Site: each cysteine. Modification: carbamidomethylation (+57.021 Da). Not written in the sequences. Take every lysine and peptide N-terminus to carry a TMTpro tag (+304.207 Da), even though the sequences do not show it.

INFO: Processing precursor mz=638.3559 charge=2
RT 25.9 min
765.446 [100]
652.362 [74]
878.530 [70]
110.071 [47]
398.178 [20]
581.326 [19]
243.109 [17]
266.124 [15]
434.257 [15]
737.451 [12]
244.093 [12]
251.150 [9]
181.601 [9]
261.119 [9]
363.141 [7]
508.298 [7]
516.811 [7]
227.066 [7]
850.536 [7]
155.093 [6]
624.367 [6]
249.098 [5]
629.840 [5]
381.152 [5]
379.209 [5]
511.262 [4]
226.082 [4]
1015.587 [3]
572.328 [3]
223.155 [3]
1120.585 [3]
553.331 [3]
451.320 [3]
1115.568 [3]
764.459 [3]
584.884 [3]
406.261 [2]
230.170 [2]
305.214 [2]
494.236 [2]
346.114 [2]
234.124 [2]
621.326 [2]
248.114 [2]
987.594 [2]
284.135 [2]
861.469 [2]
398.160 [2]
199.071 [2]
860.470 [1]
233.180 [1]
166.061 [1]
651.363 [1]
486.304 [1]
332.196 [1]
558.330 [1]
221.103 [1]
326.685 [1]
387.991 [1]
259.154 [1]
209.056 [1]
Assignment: EFAILHQN
Confidence: 99%
Mods: only the fixed ones
Mass error: +2.2 ppm
Share of listed intensity explained: 85%
Bonds covered: 7 of 7
Taxon: Mus musculus
Cleavage: one end was not made by the enzyme
Order taken from the database: none
Fragment annotation: 765.446 = b4 | 652.362 = b3 | 878.530 = b5 | 110.071 = immonium H | 398.178 = y3 | 581.326 = b2 | 243.109 = y2-H2O | 266.124 = int(HQ) | 434.257 = b1 | 737.451 = a4 | 244.093 = y2-NH3 | 251.150 = int(LH) | 261.119 = y2 | 508.298 = b6^2 | 850.536 = a5 | 624.367 = a3 | 629.840 = precursor-NH3^2 | 381.152 = y3-NH3 | 379.209 = int(LHQ) | 511.262 = y4 | 1015.587 = b6 | 572.328 = b7^2 | 223.155 = int(LH-CO) | 553.331 = a2 | 406.261 = a1 | 305.214 = tag ion | 494.236 = y4-NH3 | 987.594 = a6 | 332.196 = int(FAI)

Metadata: The material is from Mus musculus. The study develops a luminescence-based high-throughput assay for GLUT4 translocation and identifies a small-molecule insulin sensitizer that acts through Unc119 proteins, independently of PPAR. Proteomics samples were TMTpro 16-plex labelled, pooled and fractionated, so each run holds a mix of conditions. Enzymatic digestion was performed using trypsin. Which instrument and fragmentation? Orbitrap Eclipse and HCD.